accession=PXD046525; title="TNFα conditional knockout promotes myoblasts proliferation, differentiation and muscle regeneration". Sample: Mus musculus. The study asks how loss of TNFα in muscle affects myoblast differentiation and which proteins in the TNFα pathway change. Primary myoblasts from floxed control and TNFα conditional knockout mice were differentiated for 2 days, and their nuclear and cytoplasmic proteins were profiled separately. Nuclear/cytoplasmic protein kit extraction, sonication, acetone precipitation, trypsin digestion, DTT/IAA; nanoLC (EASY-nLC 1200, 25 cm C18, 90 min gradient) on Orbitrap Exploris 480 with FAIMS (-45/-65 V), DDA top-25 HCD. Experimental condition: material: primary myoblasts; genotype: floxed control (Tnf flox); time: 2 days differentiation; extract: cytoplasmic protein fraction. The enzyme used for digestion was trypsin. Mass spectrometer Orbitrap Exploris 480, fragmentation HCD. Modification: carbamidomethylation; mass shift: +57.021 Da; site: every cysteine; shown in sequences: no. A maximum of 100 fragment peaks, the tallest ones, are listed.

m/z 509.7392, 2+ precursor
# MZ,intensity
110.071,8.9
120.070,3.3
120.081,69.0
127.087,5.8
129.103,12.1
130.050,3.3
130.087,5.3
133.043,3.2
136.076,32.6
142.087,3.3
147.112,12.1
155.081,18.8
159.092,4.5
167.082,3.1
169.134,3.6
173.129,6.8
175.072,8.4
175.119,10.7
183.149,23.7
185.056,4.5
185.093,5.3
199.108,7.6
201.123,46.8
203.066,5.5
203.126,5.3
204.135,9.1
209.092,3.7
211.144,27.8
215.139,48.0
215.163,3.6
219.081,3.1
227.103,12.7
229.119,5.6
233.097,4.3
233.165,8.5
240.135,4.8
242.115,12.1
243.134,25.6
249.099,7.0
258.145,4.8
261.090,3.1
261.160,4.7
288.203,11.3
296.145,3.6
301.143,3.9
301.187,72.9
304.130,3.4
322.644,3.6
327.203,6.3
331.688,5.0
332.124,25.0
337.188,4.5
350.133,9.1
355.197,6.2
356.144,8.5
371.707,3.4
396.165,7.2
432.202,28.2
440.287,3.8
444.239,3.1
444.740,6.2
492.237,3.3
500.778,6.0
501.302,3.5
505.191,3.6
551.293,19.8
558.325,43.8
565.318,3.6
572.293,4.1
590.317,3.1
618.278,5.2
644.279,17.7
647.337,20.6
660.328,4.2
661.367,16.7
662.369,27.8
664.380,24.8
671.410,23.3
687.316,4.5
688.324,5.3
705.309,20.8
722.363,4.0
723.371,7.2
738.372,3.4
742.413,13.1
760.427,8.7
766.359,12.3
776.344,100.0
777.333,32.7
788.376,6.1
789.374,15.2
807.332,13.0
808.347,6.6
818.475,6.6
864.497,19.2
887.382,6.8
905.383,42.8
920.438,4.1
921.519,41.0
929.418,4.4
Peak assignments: 776.344 [y7]; 215.139 [a2]; 905.383 [y8]; 136.076 [imm. Y]; 243.134 [b2]; 705.309 [y6]; 766.359 [b7]; 887.382 [y8-H2O]; 618.278 [y5]; 929.418 [b8]; 505.191 [y4]
Sequences that fit: {"LEASITEYA plus a sodium ion in place of a proton (+21.982 Da), site not determined": "90%"}
Precursor neutral mass: 1017.464 Da